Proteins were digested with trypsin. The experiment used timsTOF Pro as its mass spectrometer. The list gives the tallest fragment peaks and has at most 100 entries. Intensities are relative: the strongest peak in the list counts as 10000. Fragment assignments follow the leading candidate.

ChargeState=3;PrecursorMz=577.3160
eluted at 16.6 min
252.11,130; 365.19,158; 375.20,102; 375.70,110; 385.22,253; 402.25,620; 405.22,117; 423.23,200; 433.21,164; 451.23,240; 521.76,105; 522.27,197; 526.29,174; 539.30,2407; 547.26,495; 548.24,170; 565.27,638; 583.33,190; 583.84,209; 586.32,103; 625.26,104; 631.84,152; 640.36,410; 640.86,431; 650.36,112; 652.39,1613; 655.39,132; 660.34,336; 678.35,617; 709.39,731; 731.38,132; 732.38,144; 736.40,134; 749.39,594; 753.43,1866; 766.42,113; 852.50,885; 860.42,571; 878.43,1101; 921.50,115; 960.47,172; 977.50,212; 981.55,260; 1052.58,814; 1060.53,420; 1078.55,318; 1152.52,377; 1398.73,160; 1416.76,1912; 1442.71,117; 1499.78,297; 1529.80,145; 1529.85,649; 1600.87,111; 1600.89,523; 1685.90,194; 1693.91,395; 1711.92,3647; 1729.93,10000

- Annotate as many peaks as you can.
  402.25 [y3 +NIR], 539.30 [y4 +H], 652.39 [y5 +L], 753.43 [y6 +T], 852.50 [y7 +V], 981.55 [y8 +E], 1052.58 [y9 +A], 583.33 [y10²⁺ +I], 640.36 [y11²⁺ +N], 1416.76 [y12 +H], 1529.85 [y13 +L], 1600.89 [y14 +A], 451.23 [b4], 565.27 [b5 +N], 678.35 [b6 +I], 749.39 [b7 +A], 375.20 [b7²⁺], 878.43 [b8 +E], 977.50 [b9 +V], 1078.55 [b10 +T], 522.27 [y4-NH3], 736.40 [y6-NH3], 631.84 [y11-NH3²⁺], 433.21 [b4-H2O], 547.26 [b5-H2O], 548.24 [b5-NH3], 660.34 [b6-H2O], 731.38 [b7-H2O], 860.42 [b8-H2O], 960.47 [b9-NH3], 1060.53 [b10-H2O], 423.23 [a4], 650.36 [a6], 1729.93 [precursor], 252.11 [internal HN], 365.19 [internal LHN], 583.84 [y10²⁺ iso1], 640.86 [y11²⁺ iso1]

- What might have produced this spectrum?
  EALHNIAEVTLHNIR
Reliability: 99%

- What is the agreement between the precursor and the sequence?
  The calculated m/z comes out at 577.3163, for an error of -0.5 ppm.

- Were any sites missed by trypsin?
  No site was missed.